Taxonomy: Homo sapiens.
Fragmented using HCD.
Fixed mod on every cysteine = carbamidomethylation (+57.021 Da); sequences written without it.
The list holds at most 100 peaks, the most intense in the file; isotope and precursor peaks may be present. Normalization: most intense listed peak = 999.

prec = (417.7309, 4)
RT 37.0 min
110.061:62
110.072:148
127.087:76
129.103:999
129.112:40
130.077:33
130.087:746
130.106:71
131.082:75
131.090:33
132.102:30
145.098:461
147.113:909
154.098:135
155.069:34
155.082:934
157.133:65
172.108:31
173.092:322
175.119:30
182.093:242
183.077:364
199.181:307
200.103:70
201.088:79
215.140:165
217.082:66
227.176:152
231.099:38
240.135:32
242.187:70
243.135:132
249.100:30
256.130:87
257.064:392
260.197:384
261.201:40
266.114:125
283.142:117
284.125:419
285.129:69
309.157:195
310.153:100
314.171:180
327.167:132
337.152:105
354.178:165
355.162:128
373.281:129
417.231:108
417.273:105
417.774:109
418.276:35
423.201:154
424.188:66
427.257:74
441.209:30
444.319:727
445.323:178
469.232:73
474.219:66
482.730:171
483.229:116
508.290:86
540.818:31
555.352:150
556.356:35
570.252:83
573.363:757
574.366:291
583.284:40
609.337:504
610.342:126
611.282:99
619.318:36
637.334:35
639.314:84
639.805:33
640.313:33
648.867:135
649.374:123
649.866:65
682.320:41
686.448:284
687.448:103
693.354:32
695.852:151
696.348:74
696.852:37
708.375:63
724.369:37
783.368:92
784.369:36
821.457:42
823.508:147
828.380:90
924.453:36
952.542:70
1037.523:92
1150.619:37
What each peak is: y1 = 147.113, y2 = 260.197, y3 = 373.281, y4 = 444.319, y5 = 573.363, y6 = 686.448, y7 = 823.508, y8 = 952.542, y9^2 = 540.818, y11^2 = 648.867, b2 = 200.103, b8^2 = 423.201, y1-18 = 129.103, y1-17 = 130.087, y2-18 = 242.187, y5-18 = 555.352, b2-18 = 182.093, b2-17 = 183.077, b3-18 = 283.142, b3-17 = 284.125, b4-18 = 354.178, b4-17 = 355.162, b5-18 = 441.209, b6-18 = 570.252, b8-17 = 828.380, b9-18^2 = 482.730, b12-18^2 = 639.314, b12-17^2 = 639.805, b13-18^2 = 695.852, a2 = 172.108, internal AT-28 = 145.098, internal AT-18 = 155.082, internal AT = 173.092, internal LL-28 = 199.181, internal EA = 201.088, internal LE-28 = 215.140, internal SE = 217.082, internal LL = 227.176, internal LE = 243.135, internal LEA = 314.171, internal LEAL = 427.257, internal SEKE = 474.219, internal KEHL = 508.290, imm(H) = 110.072, y1-17 iso1 = 131.090, y2 iso1 = 261.201, b3-17 iso1 = 285.129, y4 iso1 = 445.323, b9-18^2 iso1 = 483.229, y5-18 iso1 = 556.356, y5 iso1 = 574.366, b12-17^2 iso1 = 640.313, y11^2 iso1 = 649.374, y6 iso1 = 687.448, b13-18^2 iso1 = 696.348, b13-18^2 iso2 = 696.852
Best candidate: QATASEKEHLEALLK
How sure: 0.99
Formula: C72H122N20O25
Precursor error: +3.3 ppm
Matched intensity: 76%
From protein: Conserved oligomeric Golgi complex subunit 6 (COG6, Q9Y2V7)
Residues: 317-331
Neutral mass: 1666.894 Da
Stretches of unproven order: Q1-A2, T3-A4, S5-E6